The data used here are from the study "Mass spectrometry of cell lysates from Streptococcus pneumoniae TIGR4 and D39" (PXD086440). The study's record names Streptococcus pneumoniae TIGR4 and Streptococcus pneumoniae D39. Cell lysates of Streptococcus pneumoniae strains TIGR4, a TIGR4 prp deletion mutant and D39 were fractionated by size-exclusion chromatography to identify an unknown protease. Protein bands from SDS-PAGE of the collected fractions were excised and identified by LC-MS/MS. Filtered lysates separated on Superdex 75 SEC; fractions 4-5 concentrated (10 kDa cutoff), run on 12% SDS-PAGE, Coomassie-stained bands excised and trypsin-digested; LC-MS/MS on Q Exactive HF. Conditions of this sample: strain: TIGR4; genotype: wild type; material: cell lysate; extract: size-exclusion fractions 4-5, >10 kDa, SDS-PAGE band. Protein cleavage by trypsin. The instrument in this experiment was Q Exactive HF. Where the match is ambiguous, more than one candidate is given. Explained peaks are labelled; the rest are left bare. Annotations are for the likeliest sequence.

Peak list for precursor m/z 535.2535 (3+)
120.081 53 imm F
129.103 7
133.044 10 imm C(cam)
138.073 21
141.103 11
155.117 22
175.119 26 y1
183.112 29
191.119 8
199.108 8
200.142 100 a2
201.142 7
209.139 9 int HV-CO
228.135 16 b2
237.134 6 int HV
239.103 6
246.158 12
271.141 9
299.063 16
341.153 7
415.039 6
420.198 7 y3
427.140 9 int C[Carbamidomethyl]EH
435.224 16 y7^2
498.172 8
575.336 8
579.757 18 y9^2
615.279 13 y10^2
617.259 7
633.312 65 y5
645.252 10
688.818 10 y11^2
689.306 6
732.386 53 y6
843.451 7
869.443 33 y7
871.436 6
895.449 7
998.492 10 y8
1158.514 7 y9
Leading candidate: NLFAC[Carbamidomethyl]EHVVNNMR 0.99
Elemental formula: C67H106N22O20S2
Calculated mass: 1602.7395 Da
Precursor mass error: -0.5 ppm
Explained intensity: 67%
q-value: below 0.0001
Species: Streptococcus pneumoniae
Measured neutral mass: 1602.739 Da